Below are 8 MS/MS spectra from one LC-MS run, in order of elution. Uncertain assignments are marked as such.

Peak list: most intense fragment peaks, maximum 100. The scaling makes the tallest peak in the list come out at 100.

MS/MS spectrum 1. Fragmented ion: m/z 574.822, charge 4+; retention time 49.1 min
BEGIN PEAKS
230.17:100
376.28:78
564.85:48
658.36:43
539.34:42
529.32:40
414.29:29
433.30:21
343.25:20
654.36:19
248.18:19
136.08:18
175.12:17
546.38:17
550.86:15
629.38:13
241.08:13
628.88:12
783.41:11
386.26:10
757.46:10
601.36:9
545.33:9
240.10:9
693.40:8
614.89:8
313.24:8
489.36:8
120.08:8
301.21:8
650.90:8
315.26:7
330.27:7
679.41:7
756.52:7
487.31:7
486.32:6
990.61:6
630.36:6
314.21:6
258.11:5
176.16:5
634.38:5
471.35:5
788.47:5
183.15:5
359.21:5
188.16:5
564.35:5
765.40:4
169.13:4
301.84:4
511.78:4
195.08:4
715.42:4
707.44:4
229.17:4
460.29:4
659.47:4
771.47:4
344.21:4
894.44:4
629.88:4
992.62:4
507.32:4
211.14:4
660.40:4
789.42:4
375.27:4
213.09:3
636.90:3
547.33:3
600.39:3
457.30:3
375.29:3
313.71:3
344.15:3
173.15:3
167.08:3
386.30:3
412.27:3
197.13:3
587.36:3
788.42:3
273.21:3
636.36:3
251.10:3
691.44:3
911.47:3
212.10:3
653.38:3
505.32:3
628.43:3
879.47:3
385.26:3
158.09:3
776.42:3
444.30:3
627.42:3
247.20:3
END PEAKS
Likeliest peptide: (+229.16)-LADELK(+229.16)QEQEN(+0.98)YK(+229.16)
Conf.: high, 99%
Next best: none
Modifications: a TMT 6/10/11-plex tag on the N-terminus, a TMT 6/10/11-plex tag on K6, deamidation on N11 and a TMT 6/10/11-plex tag on K13
Order not shown by the fragments: L5-K6
Identified fragments: 230.17 = whole tag, 376.28 = y1, 564.85 = b6²⁺, 658.36 = b4, 539.34 = y2, 529.32 = b3, 414.29 = b2, 343.25 = b1, 654.36 = y3, 136.08 = Imm-Y, 629.38 = b7²⁺ isotope, 628.88 = b7²⁺, 783.41 = y4, 240.10 = internal-QE-H2O, 693.40 = b8²⁺, 315.26 = a1, 486.32 = internal-K(+229.16)Q, 630.36 = a4, 258.11 = internal-QE, 471.35 = internal-LK(+229.16), 765.40 = y4-H2O, 715.42 = internal-DELK(+229.16), 894.44 = y5-NH3, 600.39 = internal-ELK(+229.16), 386.30 = a2, 636.36 = y3-H2O, 911.47 = y5, 879.47 = b11²⁺

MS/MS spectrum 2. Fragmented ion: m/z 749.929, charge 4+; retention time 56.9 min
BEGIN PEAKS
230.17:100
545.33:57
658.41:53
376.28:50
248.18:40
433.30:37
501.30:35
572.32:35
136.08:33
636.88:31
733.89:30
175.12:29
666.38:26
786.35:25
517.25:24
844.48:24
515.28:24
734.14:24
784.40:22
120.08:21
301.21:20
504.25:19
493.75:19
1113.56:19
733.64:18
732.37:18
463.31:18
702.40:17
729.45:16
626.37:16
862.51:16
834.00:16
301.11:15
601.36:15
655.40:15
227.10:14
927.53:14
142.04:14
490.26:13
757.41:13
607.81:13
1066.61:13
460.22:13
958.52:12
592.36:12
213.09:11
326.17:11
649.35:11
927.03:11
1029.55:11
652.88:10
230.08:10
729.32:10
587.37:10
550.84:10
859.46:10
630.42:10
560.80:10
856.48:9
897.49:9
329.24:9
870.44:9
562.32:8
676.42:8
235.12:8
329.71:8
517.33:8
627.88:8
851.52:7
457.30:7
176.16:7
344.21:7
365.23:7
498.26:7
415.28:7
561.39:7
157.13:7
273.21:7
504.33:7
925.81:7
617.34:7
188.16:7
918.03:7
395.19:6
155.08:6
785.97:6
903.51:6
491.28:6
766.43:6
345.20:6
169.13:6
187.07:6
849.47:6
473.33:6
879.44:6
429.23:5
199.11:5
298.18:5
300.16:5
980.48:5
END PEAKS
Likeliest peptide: (+229.16)-APFIADNAIEGPPSK(+229.16)K(+229.16)PALENQ as its M+2 isotope
Conf.: fairly high, 90%
Next best: none
Modifications: a TMT 6/10/11-plex tag on the N-terminus, a TMT 6/10/11-plex tag on K15 and a TMT 6/10/11-plex tag on K16
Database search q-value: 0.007
Order not shown by the fragments: P2-F3, P12-Q22
Identified fragments: 230.17 = whole tag, 545.33 = b3, 658.41 = b4, 844.48 = b6, 120.08 = Imm-F, 301.21 = b1, 729.45 = b5, 862.51 = y12²⁺, 834.00 = y11²⁺, 927.53 = y13²⁺ isotope, 958.52 = b7, 927.03 = y13²⁺, 1029.55 = b8, 630.42 = a4, 517.33 = a3, 273.21 = a1, 918.03 = y13-H2O²⁺

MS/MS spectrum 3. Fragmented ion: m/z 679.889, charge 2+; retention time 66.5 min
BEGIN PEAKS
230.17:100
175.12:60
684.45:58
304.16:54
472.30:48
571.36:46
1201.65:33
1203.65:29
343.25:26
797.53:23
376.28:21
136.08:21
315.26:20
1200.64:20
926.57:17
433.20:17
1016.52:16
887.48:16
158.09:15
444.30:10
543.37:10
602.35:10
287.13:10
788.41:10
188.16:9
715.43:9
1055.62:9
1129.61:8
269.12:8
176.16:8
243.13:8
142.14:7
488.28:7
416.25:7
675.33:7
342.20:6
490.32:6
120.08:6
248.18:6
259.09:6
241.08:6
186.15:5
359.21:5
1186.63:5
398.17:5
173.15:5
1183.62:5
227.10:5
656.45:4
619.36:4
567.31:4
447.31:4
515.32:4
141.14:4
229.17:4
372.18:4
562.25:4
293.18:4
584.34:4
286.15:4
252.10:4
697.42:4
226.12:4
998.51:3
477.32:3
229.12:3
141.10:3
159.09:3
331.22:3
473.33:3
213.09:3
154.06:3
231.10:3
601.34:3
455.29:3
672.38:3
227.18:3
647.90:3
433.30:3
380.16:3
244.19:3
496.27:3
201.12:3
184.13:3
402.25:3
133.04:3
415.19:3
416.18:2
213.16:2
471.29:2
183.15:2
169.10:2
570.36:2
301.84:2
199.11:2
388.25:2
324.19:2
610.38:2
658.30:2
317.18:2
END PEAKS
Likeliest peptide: (+229.16)-LEVLLEEER
Conf.: high, 99%
Next best: none
Modifications: a TMT 6/10/11-plex tag on the N-terminus
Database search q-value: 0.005
Order not shown by the fragments: none
Identified fragments: 230.17 = whole tag, 175.12 = y1, 684.45 = b4, 304.16 = y2, 472.30 = b2, 571.36 = b3, 343.25 = b1, 797.53 = b5, 315.26 = a1, 926.57 = b6, 433.20 = y3, 1016.52 = y8, 887.48 = y7, 158.09 = y1-NH3, 444.30 = a2, 543.37 = a3, 287.13 = y2-NH3, 788.41 = y6, 1055.62 = b7, 243.13 = internal-LE, 675.33 = y5, 342.20 = internal-EVL, 259.09 = internal-EE, 241.08 = internal-EE-H2O, 656.45 = a4, 372.18 = internal-LEE, 562.25 = y4, 286.15 = y2-H2O, 998.51 = y8-H2O, 229.12 = internal-EV, 231.10 = internal-EE-CO, 455.29 = internal-EVLL, 227.18 = internal-LL, 201.12 = internal-EV-CO, 415.19 = y3-H2O, 416.18 = y3-NH3, 213.16 = internal-VL, 324.19 = internal-EVL-H2O, 658.30 = y5-NH3

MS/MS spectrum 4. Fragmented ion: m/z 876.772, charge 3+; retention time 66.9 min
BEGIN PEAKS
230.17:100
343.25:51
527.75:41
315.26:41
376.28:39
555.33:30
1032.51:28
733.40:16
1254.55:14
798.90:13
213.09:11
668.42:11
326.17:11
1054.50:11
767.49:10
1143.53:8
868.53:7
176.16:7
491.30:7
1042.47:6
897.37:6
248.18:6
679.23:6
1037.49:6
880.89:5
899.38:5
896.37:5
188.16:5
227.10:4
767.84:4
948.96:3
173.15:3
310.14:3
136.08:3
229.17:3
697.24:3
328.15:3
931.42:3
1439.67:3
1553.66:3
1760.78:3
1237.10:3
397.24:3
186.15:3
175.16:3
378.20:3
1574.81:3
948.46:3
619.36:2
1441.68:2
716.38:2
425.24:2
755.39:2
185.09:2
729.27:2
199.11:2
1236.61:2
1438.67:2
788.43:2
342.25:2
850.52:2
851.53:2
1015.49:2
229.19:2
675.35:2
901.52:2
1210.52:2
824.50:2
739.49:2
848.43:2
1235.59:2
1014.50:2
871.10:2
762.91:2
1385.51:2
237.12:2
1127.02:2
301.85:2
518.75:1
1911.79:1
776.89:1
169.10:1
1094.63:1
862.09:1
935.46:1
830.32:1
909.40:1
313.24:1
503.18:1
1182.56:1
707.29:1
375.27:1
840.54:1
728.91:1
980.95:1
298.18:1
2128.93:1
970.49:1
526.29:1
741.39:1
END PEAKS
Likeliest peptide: unidentified

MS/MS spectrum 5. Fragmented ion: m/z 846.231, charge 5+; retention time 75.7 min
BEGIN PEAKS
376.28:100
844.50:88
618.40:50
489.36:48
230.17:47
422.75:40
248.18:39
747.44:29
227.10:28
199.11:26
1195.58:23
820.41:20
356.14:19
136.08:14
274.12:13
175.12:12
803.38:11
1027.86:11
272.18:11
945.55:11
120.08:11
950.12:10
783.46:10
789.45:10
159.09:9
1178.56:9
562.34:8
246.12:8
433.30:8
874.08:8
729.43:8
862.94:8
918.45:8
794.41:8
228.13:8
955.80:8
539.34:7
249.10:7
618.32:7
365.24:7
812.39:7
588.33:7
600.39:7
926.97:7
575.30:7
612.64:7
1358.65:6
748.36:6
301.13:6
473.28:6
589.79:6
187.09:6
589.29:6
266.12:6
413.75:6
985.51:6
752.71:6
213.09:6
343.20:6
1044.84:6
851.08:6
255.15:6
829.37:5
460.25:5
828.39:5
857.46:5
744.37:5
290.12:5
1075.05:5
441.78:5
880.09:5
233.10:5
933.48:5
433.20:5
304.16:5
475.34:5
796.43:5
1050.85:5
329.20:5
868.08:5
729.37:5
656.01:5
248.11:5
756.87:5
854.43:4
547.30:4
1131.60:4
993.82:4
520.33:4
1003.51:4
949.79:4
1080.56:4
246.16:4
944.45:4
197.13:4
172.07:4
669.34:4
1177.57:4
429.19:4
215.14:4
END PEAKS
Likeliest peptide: (+229.16)-QHSRPVDLFDYHQLGYSYDSLNLNGMTPEELK(+229.16) as its M+2 isotope
Conf.: medium, 75%
Next best: (+229.16)-QHSRPVDLFDYHQLGYSYDSLNLN(+0.98)GMTPEELK(+229.16) as its M+1 isotope, very low, 10%; none of these, very low, 15%
Deamidation and a 13C precursor both add about 1 Da.
Identified fragments (best match): 376.28 = y1, 844.50 = y5, 618.40 = y3, 489.36 = y2, 230.17 = whole tag, 422.75 = y5²⁺, 747.44 = y4, 227.10 = internal-PE, 199.11 = internal-TP, 356.14 = internal-PEE, 136.08 = Imm-Y, 945.55 = y6, 120.08 = Imm-F, 729.43 = y4-H2O, 862.94 = b12²⁺, 918.45 = b13-NH3²⁺, 794.41 = b11²⁺, 228.13 = internal-LN, 955.80 = b22³⁺, 618.32 = b13³⁺, 600.39 = y3-H2O, 926.97 = b13²⁺, 301.13 = internal-YH, 473.28 = y6²⁺, 266.12 = internal-HQ, 413.75 = y5-H2O²⁺, 851.08 = b19³⁺, 290.12 = internal-GMT, 880.09 = b20³⁺, 233.10 = internal-MT, 729.37 = b16³⁺, 656.01 = b14³⁺, 854.43 = b12-NH3²⁺, 1003.51 = b15-NH3²⁺, 197.13 = internal-PV, 172.07 = internal-NG, 429.19 = internal-YHQ

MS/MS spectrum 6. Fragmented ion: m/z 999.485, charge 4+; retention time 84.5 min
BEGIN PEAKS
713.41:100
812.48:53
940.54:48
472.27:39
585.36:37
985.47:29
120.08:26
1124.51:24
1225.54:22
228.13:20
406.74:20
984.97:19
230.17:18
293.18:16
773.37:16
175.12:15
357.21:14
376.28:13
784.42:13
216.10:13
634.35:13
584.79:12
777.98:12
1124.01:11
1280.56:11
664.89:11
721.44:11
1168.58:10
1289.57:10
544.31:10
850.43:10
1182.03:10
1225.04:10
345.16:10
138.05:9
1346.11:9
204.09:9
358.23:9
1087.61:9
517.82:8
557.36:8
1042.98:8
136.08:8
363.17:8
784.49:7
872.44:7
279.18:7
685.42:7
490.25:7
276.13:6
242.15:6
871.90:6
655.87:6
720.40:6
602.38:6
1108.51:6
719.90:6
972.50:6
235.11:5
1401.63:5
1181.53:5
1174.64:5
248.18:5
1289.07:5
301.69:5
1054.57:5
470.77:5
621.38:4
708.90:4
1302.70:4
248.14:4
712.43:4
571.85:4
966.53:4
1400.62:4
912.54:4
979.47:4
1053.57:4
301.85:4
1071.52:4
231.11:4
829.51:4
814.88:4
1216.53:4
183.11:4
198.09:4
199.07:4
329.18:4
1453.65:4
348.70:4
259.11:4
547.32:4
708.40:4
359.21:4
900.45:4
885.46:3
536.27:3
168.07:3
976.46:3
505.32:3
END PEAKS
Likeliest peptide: (+229.16)-QNLQVQFSQLQSDYDNLNARYEEESESASTLR as its M+3 isotope
Conf.: fairly high, 90%
Next best: none
Modifications: a TMT 6/10/11-plex tag on the N-terminus
Order not shown by the fragments: Y14-D15, N16-R20, Y21-E22, S25-E26, A28-L31
Identified fragments: 713.41 = b4, 812.48 = b5, 940.54 = b6, 472.27 = b2, 585.36 = b3, 985.47 = y17²⁺ isotope, 120.08 = Imm-F, 1124.51 = y19²⁺ isotope, 1225.54 = y21²⁺ isotope, 228.13 = internal-NL, 984.97 = y17²⁺, 230.17 = whole tag, 175.12 = y1, 216.10 = internal-SQ, 634.35 = y6, 1124.01 = y19²⁺, 1280.56 = y22-NH3²⁺, 1289.57 = y22²⁺ isotope, 850.43 = y8, 1182.03 = y20²⁺ isotope, 1225.04 = y21²⁺, 345.16 = internal-QFS-H2O, 358.23 = b1, 1087.61 = b7, 557.36 = a3, 136.08 = Imm-Y, 363.17 = internal-QFS, 784.49 = a5, 685.42 = a4, 276.13 = internal-QF, 242.15 = internal-LQ, 1108.51 = y10, 235.11 = internal-FS, 1401.63 = y12 isotope, 1181.53 = y20²⁺, 1174.64 = b8, 1289.07 = y22²⁺, 1302.70 = b9, 248.14 = internal-QF-CO, 1400.62 = y12, 912.54 = a6, 979.47 = y9, 1216.53 = y21-NH3²⁺, 198.09 = internal-SQ-H2O, 329.18 = internal-SQL, 547.32 = y5, 976.46 = y17-NH3²⁺

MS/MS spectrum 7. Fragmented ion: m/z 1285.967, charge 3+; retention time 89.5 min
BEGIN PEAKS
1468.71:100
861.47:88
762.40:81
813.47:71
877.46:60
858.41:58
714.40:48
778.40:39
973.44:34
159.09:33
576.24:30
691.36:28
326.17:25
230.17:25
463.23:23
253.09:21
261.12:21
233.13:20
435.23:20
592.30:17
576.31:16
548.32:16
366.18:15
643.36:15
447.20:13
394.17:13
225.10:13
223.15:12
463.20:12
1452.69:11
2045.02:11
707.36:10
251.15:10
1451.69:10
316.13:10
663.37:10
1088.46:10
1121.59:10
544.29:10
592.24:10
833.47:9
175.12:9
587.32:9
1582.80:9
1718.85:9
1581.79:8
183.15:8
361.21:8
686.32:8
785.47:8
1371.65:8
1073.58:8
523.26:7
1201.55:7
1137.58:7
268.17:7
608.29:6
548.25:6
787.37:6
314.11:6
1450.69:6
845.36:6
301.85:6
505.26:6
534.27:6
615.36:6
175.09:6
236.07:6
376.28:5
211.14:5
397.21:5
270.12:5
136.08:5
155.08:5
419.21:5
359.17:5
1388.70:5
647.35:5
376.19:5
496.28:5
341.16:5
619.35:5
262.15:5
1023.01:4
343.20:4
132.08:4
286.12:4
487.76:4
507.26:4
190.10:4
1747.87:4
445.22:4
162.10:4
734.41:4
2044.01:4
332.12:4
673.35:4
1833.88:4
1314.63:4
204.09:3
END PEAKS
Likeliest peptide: (+229.16)-MGSSVAVP(+15.99)YWEWTAPIDHLPGLIDDATYFNSR as its M+2 isotope
Conf.: high, 98%
Next best: none
Modifications: a TMT 6/10/11-plex tag on the N-terminus and oxidation on P8
Order not shown by the fragments: G2-S3, P8-Y9, W10-E11, W12-A14, P15-I16
Identified fragments: 1468.71 = y13, 861.47 = b7, 762.40 = b6, 858.41 = y7, 973.44 = y8, 159.09 = Imm-W, 691.36 = b5, 326.17 = internal-PID, 230.17 = whole tag, 463.23 = internal-PIDH, 253.09 = internal-DH, 592.30 = b4, 576.31 = internal-PIDHL, 366.18 = internal-IDH, 225.10 = internal-DH-CO, 223.15 = internal-HL-CO, 463.20 = internal-P(+15.99)YW, 1452.69 = b11, 2045.02 = y18 isotope, 251.15 = internal-HL, 1451.69 = y13-NH3, 316.13 = internal-WE, 663.37 = a5, 1088.46 = y9, 592.24 = internal-P(+15.99)YWE, 833.47 = a7, 175.12 = y1, 1582.80 = y14 isotope, 1718.85 = y15, 1581.79 = y14, 183.15 = internal-PI-CO, 361.21 = b1, 686.32 = y5, 1371.65 = y12, 523.26 = y4, 1201.55 = y10, 1137.58 = b9, 268.17 = internal-LPG, 787.37 = y6, 1450.69 = y13-H2O, 505.26 = b3, 211.14 = internal-PI, 397.21 = internal-APID, 136.08 = Imm-Y, 155.08 = internal-PG, 359.17 = y3-NH3, 376.19 = y3, 496.28 = internal-PGLID, 262.15 = y2, 734.41 = a6, 2044.01 = y18, 673.35 = b5-H2O, 1833.88 = y16, 1314.63 = y11

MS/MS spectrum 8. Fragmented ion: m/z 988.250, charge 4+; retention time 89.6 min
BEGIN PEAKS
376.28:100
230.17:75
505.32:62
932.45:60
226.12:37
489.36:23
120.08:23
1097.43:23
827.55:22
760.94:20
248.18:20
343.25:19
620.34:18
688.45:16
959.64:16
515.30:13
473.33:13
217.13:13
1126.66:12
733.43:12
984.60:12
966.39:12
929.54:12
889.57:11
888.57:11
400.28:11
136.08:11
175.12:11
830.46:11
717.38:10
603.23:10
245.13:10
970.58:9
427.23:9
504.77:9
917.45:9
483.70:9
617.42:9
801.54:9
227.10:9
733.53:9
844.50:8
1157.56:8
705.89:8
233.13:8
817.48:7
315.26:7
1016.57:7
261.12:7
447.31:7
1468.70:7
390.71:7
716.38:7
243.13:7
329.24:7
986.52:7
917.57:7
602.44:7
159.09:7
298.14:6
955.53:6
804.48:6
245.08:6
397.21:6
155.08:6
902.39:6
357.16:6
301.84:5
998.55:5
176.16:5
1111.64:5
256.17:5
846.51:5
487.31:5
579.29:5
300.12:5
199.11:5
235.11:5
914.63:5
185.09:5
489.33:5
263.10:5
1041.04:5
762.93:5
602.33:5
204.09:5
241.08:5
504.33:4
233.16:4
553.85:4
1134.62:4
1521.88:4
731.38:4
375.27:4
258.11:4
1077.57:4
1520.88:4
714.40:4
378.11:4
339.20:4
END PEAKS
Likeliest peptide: (+229.16)-VADSNTDPQMMDFLEDEFLGEEVEMIK(+229.16)K(+229.16) as its M+2 isotope
Conf.: high, 99%
Next best: none
Modifications: a TMT 6/10/11-plex tag on the N-terminus, a TMT 6/10/11-plex tag on K27 and a TMT 6/10/11-plex tag on K28
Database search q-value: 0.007
Order not shown by the fragments: T6-D7, P8-Q9, M10-L14, E15-D16, E17-F18, G20-V23, M25-I26
Identified fragments: 376.28 = y1, 230.17 = whole tag, 932.45 = b7, 120.08 = Imm-F, 760.94 = y9²⁺, 959.64 = y4-H2O, 515.30 = b3, 400.28 = b2, 717.38 = b5 isotope, 603.23 = internal-PQMMD, 733.53 = y2, 1157.56 = b9, 817.48 = y10²⁺, 716.38 = b5, 329.24 = b1, 955.53 = y12²⁺, 357.16 = internal-PQM, 487.31 = a3, 489.33 = y4²⁺, 602.33 = b4, 553.85 = y5²⁺, 1521.88 = y9 isotope, 1077.57 = y14²⁺, 1520.88 = y9, 378.11 = internal-MMD

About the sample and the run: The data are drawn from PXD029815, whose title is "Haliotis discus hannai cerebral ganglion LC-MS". This one is from Haliotis discus hannai. Ganglia lysed in urea/SDS buffer, trypsin digested, desalted, TMT 10-plex labelled, high-pH C18 fractionated into 10 fractions; EASY-nLC 1200 with Q Exactive HF-X, positive DDA, top-40 HCD. Proteins were subjected to digestion with trypsin. Dissociation method: HCD.